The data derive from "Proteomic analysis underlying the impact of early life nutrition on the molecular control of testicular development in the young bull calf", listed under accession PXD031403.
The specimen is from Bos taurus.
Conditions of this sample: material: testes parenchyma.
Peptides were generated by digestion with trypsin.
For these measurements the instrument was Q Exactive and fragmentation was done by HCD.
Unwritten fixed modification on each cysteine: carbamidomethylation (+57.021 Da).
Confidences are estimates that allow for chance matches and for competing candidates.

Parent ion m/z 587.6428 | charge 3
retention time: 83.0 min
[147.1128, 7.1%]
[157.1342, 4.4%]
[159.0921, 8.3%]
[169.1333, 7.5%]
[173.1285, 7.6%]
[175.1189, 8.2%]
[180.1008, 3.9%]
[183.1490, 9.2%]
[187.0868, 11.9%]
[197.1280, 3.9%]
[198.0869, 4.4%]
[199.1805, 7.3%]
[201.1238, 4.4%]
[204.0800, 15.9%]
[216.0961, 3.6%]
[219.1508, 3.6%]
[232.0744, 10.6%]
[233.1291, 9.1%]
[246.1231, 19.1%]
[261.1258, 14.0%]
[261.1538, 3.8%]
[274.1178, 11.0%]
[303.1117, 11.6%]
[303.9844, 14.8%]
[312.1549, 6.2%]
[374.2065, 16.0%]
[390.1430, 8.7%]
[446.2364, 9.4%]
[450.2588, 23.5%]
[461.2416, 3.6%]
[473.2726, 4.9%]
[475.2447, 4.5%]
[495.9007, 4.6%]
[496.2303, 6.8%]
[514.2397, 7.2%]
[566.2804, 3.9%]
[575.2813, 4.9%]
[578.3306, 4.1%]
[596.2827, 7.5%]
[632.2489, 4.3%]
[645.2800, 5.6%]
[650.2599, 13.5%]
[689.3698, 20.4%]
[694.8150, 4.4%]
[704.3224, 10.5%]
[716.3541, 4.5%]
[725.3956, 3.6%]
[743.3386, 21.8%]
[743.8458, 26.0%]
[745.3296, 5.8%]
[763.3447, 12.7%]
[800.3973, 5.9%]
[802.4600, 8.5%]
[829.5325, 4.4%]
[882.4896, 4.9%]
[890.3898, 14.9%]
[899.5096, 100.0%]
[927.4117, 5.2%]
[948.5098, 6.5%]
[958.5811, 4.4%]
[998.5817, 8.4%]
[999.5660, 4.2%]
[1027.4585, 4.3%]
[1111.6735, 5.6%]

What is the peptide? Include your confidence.
CAASPYLVPLTLHYR, 99%

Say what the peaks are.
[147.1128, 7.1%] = n/a
[157.1342, 4.4%] = n/a
[159.0921, 8.3%] = n/a
[169.1333, 7.5%] = internal VP-28
[173.1285, 7.6%] = n/a
[175.1189, 8.2%] = y1
[180.1008, 3.9%] = n/a
[183.1490, 9.2%] = n/a
[187.0868, 11.9%] = n/a
[197.1280, 3.9%] = internal VP
[198.0869, 4.4%] = n/a
[199.1805, 7.3%] = n/a
[201.1238, 4.4%] = n/a
[204.0800, 15.9%] = a2
[216.0961, 3.6%] = n/a
[219.1508, 3.6%] = n/a
[232.0744, 10.6%] = b2
[233.1291, 9.1%] = internal PY-28
[246.1231, 19.1%] = n/a
[261.1258, 14.0%] = internal PY
[261.1538, 3.8%] = n/a
[274.1178, 11.0%] = n/a
[303.1117, 11.6%] = b3
[303.9844, 14.8%] = n/a
[312.1549, 6.2%] = n/a
[374.2065, 16.0%] = internal PYL
[390.1430, 8.7%] = b4
[446.2364, 9.4%] = n/a
[450.2588, 23.5%] = y7^2
[461.2416, 3.6%] = internal SPYL
[473.2726, 4.9%] = internal PYLV
[475.2447, 4.5%] = y3
[495.9007, 4.6%] = n/a
[496.2303, 6.8%] = n/a
[514.2397, 7.2%] = n/a
[566.2804, 3.9%] = n/a
[575.2813, 4.9%] = n/a
[578.3306, 4.1%] = n/a
[596.2827, 7.5%] = n/a
[632.2489, 4.3%] = b6-18
[645.2800, 5.6%] = n/a
[650.2599, 13.5%] = b6
[689.3698, 20.4%] = y5
[694.8150, 4.4%] = n/a
[704.3224, 10.5%] = n/a
[716.3541, 4.5%] = n/a
[725.3956, 3.6%] = internal PLTLHY
[743.3386, 21.8%] = n/a
[743.8458, 26.0%] = n/a
[745.3296, 5.8%] = b7-18
[763.3447, 12.7%] = b7
[800.3973, 5.9%] = n/a
[802.4600, 8.5%] = y6
[829.5325, 4.4%] = n/a
[882.4896, 4.9%] = y7-17
[890.3898, 14.9%] = n/a
[899.5096, 100.0%] = y7
[927.4117, 5.2%] = n/a
[948.5098, 6.5%] = n/a
[958.5811, 4.4%] = n/a
[998.5817, 8.4%] = y8
[999.5660, 4.2%] = n/a
[1027.4585, 4.3%] = n/a
[1111.6735, 5.6%] = y9